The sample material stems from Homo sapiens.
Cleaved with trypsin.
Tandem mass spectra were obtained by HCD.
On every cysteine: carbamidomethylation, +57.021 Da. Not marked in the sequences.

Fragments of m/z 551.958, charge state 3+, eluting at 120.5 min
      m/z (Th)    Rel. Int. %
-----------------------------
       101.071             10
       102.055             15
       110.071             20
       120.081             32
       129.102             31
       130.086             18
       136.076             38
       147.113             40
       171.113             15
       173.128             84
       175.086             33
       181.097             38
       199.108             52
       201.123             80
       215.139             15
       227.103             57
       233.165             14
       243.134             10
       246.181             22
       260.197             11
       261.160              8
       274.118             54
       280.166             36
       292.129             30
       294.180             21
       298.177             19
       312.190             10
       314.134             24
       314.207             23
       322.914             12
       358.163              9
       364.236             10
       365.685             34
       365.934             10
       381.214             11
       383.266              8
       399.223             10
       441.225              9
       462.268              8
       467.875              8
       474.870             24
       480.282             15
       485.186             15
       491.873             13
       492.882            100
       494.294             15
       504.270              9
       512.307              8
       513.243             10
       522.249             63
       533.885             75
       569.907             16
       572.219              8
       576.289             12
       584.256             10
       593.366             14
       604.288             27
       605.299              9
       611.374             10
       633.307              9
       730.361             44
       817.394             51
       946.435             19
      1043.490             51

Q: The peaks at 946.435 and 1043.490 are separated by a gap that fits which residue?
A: A residue mass of 97.053, that of proline (P), matches the observed gap of 97.055.

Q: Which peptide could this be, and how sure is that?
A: TVLPTVPESPEEEVK
Est. probability: 99%

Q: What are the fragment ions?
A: 147.113 -> y1, 246.181 -> y2, 504.270 -> y4, 633.307 -> y5, 730.361 -> y6, 365.685 -> y6(2+), 817.394 -> y7, 946.435 -> y8, 1043.490 -> y9, 522.249 -> y9(2+), 201.123 -> b2, 314.207 -> b3, 512.307 -> b5, 611.374 -> b6, 129.102 -> y1-H2O, 130.086 -> y1-NH3, 513.243 -> y9-H2O(2+), 494.294 -> b5-H2O, 593.366 -> b6-H2O, 173.128 -> a2, 280.166 -> PTV-H2O internal, 294.180 -> LPT-H2O internal, 298.177 -> PTV internal, 312.190 -> LPT internal, 314.134 -> PES internal, 358.163 -> EEV internal, 485.186 -> PEEE internal, 584.256 -> PEEEV internal, 102.055 -> Imm-E

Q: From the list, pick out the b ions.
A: b2, b3, b5 and b6.